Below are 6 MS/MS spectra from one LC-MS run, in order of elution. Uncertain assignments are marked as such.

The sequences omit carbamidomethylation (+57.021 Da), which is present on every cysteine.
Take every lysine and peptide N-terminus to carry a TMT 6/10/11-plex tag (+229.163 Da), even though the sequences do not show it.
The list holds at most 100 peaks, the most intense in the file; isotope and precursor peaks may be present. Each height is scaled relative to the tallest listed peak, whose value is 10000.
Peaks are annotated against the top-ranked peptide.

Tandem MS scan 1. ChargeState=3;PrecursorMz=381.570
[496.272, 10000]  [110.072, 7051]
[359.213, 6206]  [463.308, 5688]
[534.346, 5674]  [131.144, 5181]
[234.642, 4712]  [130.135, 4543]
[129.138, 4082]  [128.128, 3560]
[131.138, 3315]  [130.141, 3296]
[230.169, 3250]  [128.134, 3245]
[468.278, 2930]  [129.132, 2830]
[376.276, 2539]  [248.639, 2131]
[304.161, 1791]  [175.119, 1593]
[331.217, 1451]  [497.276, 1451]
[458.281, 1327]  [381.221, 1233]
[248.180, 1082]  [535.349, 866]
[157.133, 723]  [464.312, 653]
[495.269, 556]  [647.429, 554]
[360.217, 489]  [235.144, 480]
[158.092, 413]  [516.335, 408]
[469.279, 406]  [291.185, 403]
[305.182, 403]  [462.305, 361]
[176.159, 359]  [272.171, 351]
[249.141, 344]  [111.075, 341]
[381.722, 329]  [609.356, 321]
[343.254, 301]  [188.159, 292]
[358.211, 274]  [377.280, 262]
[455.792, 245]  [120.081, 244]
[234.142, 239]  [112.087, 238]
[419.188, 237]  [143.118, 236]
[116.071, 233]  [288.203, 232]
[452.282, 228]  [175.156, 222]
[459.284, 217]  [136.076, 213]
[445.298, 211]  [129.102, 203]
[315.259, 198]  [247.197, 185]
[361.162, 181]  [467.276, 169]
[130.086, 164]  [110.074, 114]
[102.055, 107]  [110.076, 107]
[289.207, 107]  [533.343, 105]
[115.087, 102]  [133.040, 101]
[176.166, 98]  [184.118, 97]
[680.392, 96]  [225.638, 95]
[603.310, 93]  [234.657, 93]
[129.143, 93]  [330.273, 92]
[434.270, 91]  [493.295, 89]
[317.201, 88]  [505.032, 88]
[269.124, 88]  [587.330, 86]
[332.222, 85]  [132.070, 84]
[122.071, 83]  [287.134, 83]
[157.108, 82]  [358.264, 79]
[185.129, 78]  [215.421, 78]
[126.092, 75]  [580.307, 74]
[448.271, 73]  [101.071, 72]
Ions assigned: [(496.27, "b2"), (110.07, "H immonium"), (359.21, "b1"), (534.35, "y4"), (131.14, "reporter"), (130.14, "reporter"), (129.14, "reporter"), (128.13, "reporter"), (131.14, "reporter"), (130.14, "reporter"), (230.17, "whole tag"), (128.13, "reporter"), (468.28, "a2"), (129.13, "reporter"), (248.64, "b2++"), (175.12, "y1"), (331.22, "a1"), (497.28, "b2 13C"), (535.35, "y4 13C"), (647.43, "y5"), (360.22, "b1 13C"), (158.09, "y1-NH3"), (469.28, "a2 13C"), (305.18, "b3++"), (249.14, "b2++ 13C"), (111.08, "H immonium 13C"), (609.36, "b3"), (120.08, "F immonium"), (112.09, "R-NH3 immonium"), (102.06, "E immonium"), (129.14, "reporter"), (332.22, "a1 13C"), (157.11, "y1-H2O")]
Possible identities:
  EHLLFVR (medium)

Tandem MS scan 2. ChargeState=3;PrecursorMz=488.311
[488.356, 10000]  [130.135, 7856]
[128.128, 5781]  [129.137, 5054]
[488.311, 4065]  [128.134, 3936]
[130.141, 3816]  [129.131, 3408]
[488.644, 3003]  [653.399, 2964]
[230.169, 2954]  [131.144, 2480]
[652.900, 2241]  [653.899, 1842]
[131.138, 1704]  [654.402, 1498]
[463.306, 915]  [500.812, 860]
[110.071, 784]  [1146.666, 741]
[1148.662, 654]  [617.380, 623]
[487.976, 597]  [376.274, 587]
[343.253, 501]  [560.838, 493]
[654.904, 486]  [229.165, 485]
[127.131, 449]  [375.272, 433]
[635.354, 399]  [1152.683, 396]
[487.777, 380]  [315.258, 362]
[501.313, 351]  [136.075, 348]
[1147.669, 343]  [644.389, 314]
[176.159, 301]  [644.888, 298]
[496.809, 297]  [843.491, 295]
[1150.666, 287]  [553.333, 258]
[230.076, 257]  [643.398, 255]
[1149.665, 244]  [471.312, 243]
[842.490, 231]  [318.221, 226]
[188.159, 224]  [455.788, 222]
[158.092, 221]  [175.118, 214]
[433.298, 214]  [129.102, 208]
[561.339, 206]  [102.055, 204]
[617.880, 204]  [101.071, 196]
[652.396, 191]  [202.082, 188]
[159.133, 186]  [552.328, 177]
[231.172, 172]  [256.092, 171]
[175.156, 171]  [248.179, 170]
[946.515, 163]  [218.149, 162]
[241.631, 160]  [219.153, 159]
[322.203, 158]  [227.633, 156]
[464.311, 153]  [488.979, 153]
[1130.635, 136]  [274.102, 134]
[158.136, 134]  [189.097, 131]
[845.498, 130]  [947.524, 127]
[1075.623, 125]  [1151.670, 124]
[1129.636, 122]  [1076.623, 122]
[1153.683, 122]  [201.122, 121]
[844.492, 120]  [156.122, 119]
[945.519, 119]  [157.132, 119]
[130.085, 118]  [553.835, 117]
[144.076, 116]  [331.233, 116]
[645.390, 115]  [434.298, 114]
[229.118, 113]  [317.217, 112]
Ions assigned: [(130.14, "reporter"), (128.13, "reporter"), (129.14, "reporter"), (488.31, "precursor+++"), (128.13, "reporter"), (130.14, "reporter"), (129.13, "reporter"), (488.64, "precursor+++ 13C"), (230.17, "whole tag"), (131.14, "reporter"), (131.14, "reporter"), (463.31, "y2"), (500.81, "b5++"), (376.27, "y1"), (343.25, "b1"), (560.84, "y6++"), (127.13, "reporter"), (635.35, "y4"), (315.26, "a1"), (501.31, "b5++ 13C"), (496.81, "y5++"), (471.31, "b2"), (561.34, "y6++ 13C"), (101.07, "Q immonium"), (552.33, "y6-NH3++"), (231.17, "whole tag 13C"), (464.31, "y2 13C"), (488.98, "precursor+++ 13C2")]
Possible identities:
  IQKGDSK (high)
Theoretical neutral mass: 1461.9124 Da
Intensity explained: 59%
Organism: Homo sapiens

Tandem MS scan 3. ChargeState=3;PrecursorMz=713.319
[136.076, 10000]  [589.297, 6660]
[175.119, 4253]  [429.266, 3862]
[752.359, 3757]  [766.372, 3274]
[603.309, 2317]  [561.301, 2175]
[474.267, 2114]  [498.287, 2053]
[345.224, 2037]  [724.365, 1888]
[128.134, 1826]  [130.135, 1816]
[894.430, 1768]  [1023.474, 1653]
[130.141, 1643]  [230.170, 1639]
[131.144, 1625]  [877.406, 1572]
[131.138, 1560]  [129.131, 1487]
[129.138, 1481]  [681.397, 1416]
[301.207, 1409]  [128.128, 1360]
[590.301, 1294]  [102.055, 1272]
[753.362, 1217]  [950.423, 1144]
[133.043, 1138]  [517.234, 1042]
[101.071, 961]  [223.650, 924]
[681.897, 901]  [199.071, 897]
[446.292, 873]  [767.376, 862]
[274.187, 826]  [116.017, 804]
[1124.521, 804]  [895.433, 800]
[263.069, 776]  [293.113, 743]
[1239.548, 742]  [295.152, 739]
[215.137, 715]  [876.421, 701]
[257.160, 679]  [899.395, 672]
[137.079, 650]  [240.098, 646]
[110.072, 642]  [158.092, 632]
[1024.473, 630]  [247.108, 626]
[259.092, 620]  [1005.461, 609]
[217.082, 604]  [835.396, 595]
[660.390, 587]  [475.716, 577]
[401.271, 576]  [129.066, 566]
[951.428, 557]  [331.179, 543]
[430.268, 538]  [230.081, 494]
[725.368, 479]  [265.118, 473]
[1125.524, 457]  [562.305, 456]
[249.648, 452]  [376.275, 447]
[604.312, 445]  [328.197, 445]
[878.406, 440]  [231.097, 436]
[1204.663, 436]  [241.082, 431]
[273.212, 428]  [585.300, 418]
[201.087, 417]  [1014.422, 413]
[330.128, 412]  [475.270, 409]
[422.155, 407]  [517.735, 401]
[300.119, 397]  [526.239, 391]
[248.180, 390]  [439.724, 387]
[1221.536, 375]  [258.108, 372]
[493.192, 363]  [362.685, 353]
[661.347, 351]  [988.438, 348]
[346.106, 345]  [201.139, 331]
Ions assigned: [(136.08, "Y immonium"), (589.30, "b3"), (175.12, "y1"), (429.27, "b2"), (752.36, "b4"), (766.37, "y6"), (603.31, "y5"), (561.30, "a3"), (474.27, "y4"), (345.22, "y3"), (724.37, "a4"), (128.13, "reporter"), (130.14, "reporter"), (894.43, "y7"), (1023.47, "y8"), (130.14, "reporter"), (230.17, "whole tag"), (131.14, "reporter"), (877.41, "y7-NH3"), (131.14, "reporter"), (129.13, "reporter"), (129.14, "reporter"), (301.21, "b1"), (128.13, "reporter"), (590.30, "b3 13C"), (102.06, "E immonium"), (753.36, "b4 13C"), (950.42, "b6-CH4SO"), (133.04, "C(cam) immonium"), (101.07, "Q immonium"), (199.07, "int(DT-H2O)"), (767.38, "y6 13C"), (274.19, "y2"), (1124.52, "y9"), (895.43, "y7 13C"), (263.07, "int(M[Oxidation]D)"), (293.11, "int(YE)"), (1239.55, "y10"), (876.42, "y7-H2O"), (257.16, "y2-NH3"), (899.40, "b5"), (137.08, "Y immonium 13C"), (240.10, "int(EQ-H2O)"), (158.09, "y1-NH3"), (1024.47, "y8 13C"), (259.09, "int(EE)"), (1005.46, "y8-H2O"), (217.08, "int(DT)"), (835.40, "b5-CH4SO"), (401.27, "a2"), (951.43, "b6-CH4SO 13C"), (430.27, "b2 13C"), (725.37, "a4 13C"), (265.12, "int(YE-CO)"), (1125.52, "y9 13C"), (562.31, "a3 13C"), (604.31, "y5 13C"), (328.20, "y3-NH3"), (878.41, "y7-NH3 13C"), (231.10, "int(TE)"), (241.08, "int(EE-H2O)"), (273.21, "a1"), (585.30, "y5-H2O"), (201.09, "int(EA)"), (1014.42, "b6"), (330.13, "int(EEA)"), (475.27, "y4 13C"), (422.16, "int(YEE)"), (1221.54, "y10-H2O"), (258.11, "int(EQ)"), (493.19, "int(YEEA)")]
Possible identities:
  AQCYM[Oxidation]DTEQYEEAVR (high)
Theoretical neutral mass: 2136.9295 Da
Intensity explained: 83%
Organism: Homo sapiens

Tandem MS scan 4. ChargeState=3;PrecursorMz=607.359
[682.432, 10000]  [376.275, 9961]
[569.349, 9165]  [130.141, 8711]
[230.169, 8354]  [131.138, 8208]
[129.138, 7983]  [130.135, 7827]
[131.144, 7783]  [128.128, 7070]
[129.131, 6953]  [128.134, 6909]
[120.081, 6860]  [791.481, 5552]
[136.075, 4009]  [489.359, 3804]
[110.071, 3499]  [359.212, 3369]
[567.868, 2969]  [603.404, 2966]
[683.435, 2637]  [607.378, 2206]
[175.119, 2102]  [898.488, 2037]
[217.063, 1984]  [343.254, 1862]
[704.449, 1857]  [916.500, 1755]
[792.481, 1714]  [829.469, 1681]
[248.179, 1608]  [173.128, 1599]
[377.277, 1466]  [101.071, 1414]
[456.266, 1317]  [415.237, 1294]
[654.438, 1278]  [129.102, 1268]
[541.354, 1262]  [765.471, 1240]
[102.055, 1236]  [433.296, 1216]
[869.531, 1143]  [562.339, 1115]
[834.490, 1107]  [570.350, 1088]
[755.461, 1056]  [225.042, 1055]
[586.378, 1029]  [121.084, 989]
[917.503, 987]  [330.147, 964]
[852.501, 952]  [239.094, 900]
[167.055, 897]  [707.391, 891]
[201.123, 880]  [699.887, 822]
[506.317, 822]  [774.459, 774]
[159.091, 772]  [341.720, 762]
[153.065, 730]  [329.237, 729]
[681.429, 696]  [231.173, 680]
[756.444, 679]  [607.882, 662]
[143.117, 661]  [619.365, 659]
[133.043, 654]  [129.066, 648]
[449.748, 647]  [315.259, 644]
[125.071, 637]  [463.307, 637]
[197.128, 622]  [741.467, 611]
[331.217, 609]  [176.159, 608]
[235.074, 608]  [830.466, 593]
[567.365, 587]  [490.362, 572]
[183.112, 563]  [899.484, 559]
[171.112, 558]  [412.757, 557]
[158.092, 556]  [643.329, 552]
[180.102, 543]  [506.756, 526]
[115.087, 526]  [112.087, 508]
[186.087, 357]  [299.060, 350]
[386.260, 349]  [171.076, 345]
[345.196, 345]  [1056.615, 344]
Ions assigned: [(682.43, "b4"), (376.28, "y1"), (569.35, "b3"), (130.14, "reporter"), (230.17, "whole tag"), (131.14, "reporter"), (129.14, "reporter"), (130.14, "reporter"), (131.14, "reporter"), (128.13, "reporter"), (129.13, "reporter"), (128.13, "reporter"), (791.48, "y5"), (489.36, "y2"), (359.21, "b1"), (603.40, "y3"), (683.44, "b4 13C"), (898.49, "b6-H2O"), (217.06, "int(M[Oxidation]S-H2O)"), (704.45, "y4"), (916.50, "b6"), (792.48, "y5 13C"), (829.47, "b5"), (173.13, "int(SI-CO)"), (377.28, "y1 13C"), (456.27, "b2"), (654.44, "a4"), (541.35, "a3"), (765.47, "b5-CH4SO"), (102.06, "E immonium"), (570.35, "b3 13C"), (586.38, "y3-NH3"), (917.50, "b6 13C"), (852.50, "b6-CH4SO"), (201.12, "int(SI)"), (774.46, "y5-NH3"), (231.17, "whole tag 13C"), (331.22, "a1"), (235.07, "int(M[Oxidation]S)"), (830.47, "b5 13C"), (490.36, "y2 13C"), (183.11, "int(SI-H2O)"), (899.48, "b6-H2O 13C")]
Possible identities:
  EPLLM[Oxidation]SISTNLK (high)
Theoretical neutral mass: 1819.0531 Da
Intensity explained: 71%
Organism: Homo sapiens

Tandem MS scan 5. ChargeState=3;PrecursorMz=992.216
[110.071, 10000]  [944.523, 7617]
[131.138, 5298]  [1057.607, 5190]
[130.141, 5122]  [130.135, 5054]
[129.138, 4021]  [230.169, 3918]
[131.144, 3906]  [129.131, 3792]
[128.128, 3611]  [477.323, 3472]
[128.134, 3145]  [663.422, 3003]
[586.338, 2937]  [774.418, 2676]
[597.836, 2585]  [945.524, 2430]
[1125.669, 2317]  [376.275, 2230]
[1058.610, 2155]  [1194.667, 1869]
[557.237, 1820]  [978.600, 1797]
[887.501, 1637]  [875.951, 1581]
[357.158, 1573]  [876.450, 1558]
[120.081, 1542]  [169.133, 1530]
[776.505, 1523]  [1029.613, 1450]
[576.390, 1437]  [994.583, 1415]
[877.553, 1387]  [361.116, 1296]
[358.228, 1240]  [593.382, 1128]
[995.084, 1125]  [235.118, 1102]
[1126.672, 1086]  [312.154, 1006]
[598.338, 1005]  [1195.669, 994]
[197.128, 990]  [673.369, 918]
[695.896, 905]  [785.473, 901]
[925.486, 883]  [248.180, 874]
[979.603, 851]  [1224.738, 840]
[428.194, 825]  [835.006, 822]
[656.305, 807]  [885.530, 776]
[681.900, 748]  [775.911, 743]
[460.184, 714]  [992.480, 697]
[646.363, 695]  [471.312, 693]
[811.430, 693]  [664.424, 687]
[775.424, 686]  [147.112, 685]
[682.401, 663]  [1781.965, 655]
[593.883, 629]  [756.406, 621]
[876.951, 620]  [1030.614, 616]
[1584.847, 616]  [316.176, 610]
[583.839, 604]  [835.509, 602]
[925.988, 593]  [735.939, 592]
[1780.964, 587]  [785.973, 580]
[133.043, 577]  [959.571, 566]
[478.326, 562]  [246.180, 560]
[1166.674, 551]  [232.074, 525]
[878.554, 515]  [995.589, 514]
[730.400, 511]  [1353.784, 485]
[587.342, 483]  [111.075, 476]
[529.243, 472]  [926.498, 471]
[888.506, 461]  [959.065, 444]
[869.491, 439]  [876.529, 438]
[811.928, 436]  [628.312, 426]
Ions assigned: [(110.07, "H immonium"), (944.52, "b7"), (131.14, "reporter"), (1057.61, "b8"), (130.14, "reporter"), (130.14, "reporter"), (129.14, "reporter"), (230.17, "whole tag"), (131.14, "reporter"), (129.13, "reporter"), (128.13, "reporter"), (477.32, "y2"), (128.13, "reporter"), (663.42, "y4"), (586.34, "b3"), (774.42, "b5"), (597.84, "b9++"), (945.52, "b7 13C"), (1125.67, "y8"), (376.28, "y1"), (1058.61, "b8 13C"), (1194.67, "b9"), (557.24, "int(PVCAE)"), (978.60, "y7"), (887.50, "b6"), (875.95, "b14++"), (357.16, "int(PVC)"), (876.45, "b14++ 13C"), (120.08, "F immonium"), (169.13, "int(PV-CO)"), (776.51, "y5"), (1029.61, "a8"), (576.39, "y3"), (877.55, "y6"), (361.12, "int(CAE)"), (358.23, "b1"), (235.12, "int(HP)"), (1126.67, "y8 13C"), (598.34, "b9++ 13C"), (1195.67, "b9 13C"), (197.13, "int(PV)"), (673.37, "b4"), (695.90, "b11++"), (925.49, "b15++"), (979.60, "y7 13C"), (1224.74, "y9"), (428.19, "int(PVCA)"), (656.31, "int(PVCAEV)"), (775.91, "b12++"), (460.18, "int(VCAE)"), (646.36, "b10++"), (471.31, "b2"), (811.43, "b13++"), (664.42, "y4 13C"), (775.42, "b5 13C"), (1781.97, "y14 13C"), (756.41, "b5-H2O"), (876.95, "b14++ 13C2"), (1030.61, "a8 13C"), (1584.85, "y12"), (925.99, "b15++ 13C"), (1780.96, "y14"), (133.04, "C(cam) immonium"), (478.33, "y2 13C"), (1166.67, "a9"), (232.07, "int(CA)"), (878.55, "y6 13C"), (1353.78, "y10"), (587.34, "b3 13C"), (111.08, "H immonium 13C"), (926.50, "b15++ 13C2"), (888.51, "b6 13C"), (869.49, "b6-H2O"), (811.93, "b13++ 13C")]
Possible identities:
  QLDSTIGIHPVCAEVFTTLSVTK (high)
Theoretical neutral mass: 2973.6251 Da
Intensity explained: 88%
Organism: Homo sapiens

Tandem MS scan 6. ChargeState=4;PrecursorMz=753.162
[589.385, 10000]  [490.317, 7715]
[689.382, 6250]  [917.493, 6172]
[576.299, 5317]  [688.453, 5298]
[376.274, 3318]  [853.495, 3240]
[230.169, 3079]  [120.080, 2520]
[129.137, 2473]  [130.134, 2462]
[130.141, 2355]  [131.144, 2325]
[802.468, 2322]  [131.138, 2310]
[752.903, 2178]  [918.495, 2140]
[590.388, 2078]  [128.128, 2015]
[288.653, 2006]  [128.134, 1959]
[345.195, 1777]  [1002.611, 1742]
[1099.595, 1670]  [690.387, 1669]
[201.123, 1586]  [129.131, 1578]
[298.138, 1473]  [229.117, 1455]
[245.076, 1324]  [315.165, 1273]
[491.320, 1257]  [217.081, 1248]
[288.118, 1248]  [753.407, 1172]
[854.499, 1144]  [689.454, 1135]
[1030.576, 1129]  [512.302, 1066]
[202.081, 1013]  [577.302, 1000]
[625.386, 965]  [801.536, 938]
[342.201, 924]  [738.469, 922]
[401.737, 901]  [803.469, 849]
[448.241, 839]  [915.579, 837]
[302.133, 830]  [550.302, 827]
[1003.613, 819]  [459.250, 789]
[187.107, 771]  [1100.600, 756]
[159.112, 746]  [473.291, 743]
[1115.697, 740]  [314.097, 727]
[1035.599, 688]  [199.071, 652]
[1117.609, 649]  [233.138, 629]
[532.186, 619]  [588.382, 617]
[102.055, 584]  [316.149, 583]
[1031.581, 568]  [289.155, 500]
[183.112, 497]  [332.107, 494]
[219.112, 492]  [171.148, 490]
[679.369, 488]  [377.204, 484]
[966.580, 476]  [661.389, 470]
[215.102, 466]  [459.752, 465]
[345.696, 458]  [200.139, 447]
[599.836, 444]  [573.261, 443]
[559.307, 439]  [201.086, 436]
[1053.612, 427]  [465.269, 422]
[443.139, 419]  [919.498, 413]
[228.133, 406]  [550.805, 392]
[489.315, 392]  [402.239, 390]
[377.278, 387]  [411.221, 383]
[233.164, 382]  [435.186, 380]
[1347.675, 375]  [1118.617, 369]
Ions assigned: [(589.39, "y3"), (490.32, "y2"), (689.38, "b4"), (917.49, "b6"), (576.30, "b3"), (688.45, "y4"), (376.27, "y1"), (853.50, "b6-CH4SO"), (230.17, "whole tag"), (120.08, "F immonium"), (129.14, "reporter"), (130.13, "reporter"), (130.14, "reporter"), (131.14, "reporter"), (802.47, "b5"), (131.14, "reporter"), (918.50, "b6 13C"), (590.39, "y3 13C"), (128.13, "reporter"), (128.13, "reporter"), (1002.61, "y7"), (1099.60, "b8-H2O"), (690.39, "b4 13C"), (201.12, "int(LS)"), (129.13, "reporter"), (298.14, "int(DLS-H2O)"), (229.12, "int(LD)"), (245.08, "int(DE)"), (315.17, "int(LSN)"), (491.32, "y2 13C"), (217.08, "int(ES)"), (288.12, "int(SEA)"), (854.50, "b6-CH4SO 13C"), (689.45, "y4 13C"), (1030.58, "b7"), (512.30, "b3-CH4SO"), (202.08, "int(SN)"), (577.30, "b3 13C"), (625.39, "b4-CH4SO"), (801.54, "y5"), (342.20, "int(LLD)"), (738.47, "b5-CH4SO"), (803.47, "b5 13C"), (448.24, "b2"), (915.58, "y6"), (302.13, "int(SVD)"), (1003.61, "y7 13C"), (187.11, "int(SV)"), (1100.60, "b8-H2O 13C"), (159.11, "int(SV-CO)"), (473.29, "y2-NH3"), (1115.70, "y8"), (314.10, "int(DES-H2O)"), (199.07, "int(ES-H2O)"), (1117.61, "b8"), (102.06, "E immonium"), (316.15, "int(DLS)"), (1031.58, "b7 13C"), (183.11, "int(LS-H2O)"), (332.11, "int(DES)"), (219.11, "int(AF)"), (377.20, "b1"), (966.58, "b7-CH4SO"), (661.39, "a4"), (215.10, "int(VD)"), (200.14, "int(NL-CO)"), (201.09, "int(EA)"), (1053.61, "b8-CH4SO"), (919.50, "b6 13C2"), (228.13, "int(NL)"), (377.28, "y1 13C"), (435.19, "int(SEAF)"), (1118.62, "b8 13C")]
Possible identities:
  M[Oxidation]AQLLDLSVDESEAFLSNLVVNK (high)
Theoretical neutral mass: 3008.6146 Da
Intensity explained: 86%
Organism: Homo sapiens

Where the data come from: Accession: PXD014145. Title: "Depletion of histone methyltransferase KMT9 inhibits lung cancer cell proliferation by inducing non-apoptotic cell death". The sample under study is from Homo sapiens. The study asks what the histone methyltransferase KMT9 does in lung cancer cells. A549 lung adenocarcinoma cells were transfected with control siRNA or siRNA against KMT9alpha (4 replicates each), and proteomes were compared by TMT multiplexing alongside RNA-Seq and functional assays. Sample details: strain: A549; material: cells; time: 3 days after transfection; medium: DMEM with 10% fetal calf serum; mixed conditions: siControl and siKMT9alpha knock-down, 4 replicates each. The peptides come from proteins digested with trypsin. The fragmentation method was HCD, and the measurements were made on Q Exactive.